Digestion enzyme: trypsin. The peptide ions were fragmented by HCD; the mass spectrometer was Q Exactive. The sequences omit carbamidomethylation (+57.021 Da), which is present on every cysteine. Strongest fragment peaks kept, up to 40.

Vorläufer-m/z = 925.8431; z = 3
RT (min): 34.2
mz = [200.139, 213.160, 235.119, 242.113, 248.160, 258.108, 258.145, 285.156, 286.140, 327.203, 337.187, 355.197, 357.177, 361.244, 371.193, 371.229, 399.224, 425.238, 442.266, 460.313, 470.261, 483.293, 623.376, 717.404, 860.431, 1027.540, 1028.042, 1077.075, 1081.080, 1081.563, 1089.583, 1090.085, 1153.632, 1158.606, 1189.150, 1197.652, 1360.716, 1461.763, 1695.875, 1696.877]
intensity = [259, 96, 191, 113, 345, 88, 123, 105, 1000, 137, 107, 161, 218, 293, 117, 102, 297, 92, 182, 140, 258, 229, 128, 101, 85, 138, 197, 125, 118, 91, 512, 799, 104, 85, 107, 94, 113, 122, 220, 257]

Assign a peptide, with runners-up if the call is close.
GQ[+0.9840]VLAKPGSIKPHTYFEAQVYVLTK
Conf.: 95%

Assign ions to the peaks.
y2 (248.160), y3 (361.244), y4 (460.313), y5 (623.376), y10 (1197.652), y11 (1360.716), y12 (1461.763), y14 (1695.875), y19²⁺ (1089.583), y20²⁺ (1153.632), y21²⁺ (1189.150), b3 (286.140), b4 (399.224), b5 (470.261), b19²⁺ (1027.540), b20²⁺ (1077.075), b21²⁺ (1158.606), y19-NH3²⁺ (1081.080), a3 (258.145), a4 (371.229), a5 (442.266), int(AK) (200.139), int(VL) (213.160), int(PH) (235.119), int(PGS) (242.113), int(PGSI) (355.197), int(PGSIK) (483.293), b19²⁺+i (1028.042), y19²⁺+i (1090.085), y14+i (1696.877)

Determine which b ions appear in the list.
b3, b4, b5, b19, b20 and b21.

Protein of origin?
Elongation factor Tu (tuf, A3DJ00, Acetivibrio thermocellus), residues 296 to 320.

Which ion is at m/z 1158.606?
mz=1158.606; ion=b21²⁺; description=the first 21 residues (GQVLAKPGSIKPHTYFEAQVY), charge 2+